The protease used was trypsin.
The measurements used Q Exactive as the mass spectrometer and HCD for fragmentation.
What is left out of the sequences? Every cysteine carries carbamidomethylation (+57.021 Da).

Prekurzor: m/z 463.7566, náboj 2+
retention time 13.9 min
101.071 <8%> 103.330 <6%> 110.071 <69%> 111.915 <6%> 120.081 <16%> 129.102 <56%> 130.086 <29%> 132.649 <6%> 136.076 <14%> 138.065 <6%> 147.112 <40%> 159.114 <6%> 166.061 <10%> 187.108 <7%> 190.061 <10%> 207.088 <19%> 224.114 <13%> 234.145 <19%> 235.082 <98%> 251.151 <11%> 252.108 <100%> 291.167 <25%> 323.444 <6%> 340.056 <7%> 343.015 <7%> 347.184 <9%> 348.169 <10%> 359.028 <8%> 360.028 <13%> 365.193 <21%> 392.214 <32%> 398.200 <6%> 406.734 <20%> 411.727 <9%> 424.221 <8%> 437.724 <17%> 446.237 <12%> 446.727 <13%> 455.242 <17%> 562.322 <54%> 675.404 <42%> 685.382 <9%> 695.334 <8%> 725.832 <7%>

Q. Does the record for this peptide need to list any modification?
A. Negative.

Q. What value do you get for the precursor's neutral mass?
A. 925.499 Da, found by subtracting 1.00728 from the m/z and multiplying the difference by 2.

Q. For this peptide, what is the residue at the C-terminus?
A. Lysine, symbol K.

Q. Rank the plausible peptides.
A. NHLGLTGSK 0.99

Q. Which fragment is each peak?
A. {"imm H": 110.071, "y1-H2O": 129.102, "y1-NH3": 130.086, "y1": 147.112, "a2": 224.114, "y2": 234.145, "b2-NH3": 235.082, "int(HL)": 251.151, "b2": 252.108, "y3": 291.167, "b7++": 347.184, "b3-NH3": 348.169, "b3": 365.193, "y4": 392.214, "y8++": 406.734, "prec-NH3++": 455.242, "y6": 562.322, "y7": 675.404}

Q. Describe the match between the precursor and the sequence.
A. The computed m/z is 463.7563; the error is therefore +0.6 ppm.

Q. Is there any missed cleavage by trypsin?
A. Zero.

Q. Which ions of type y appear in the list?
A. y1, y2, y3, y4, y6, y7 and y8.

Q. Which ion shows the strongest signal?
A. m/z 252.108 is assigned as b2, that is, the first 2 residues (NH), charge 1+.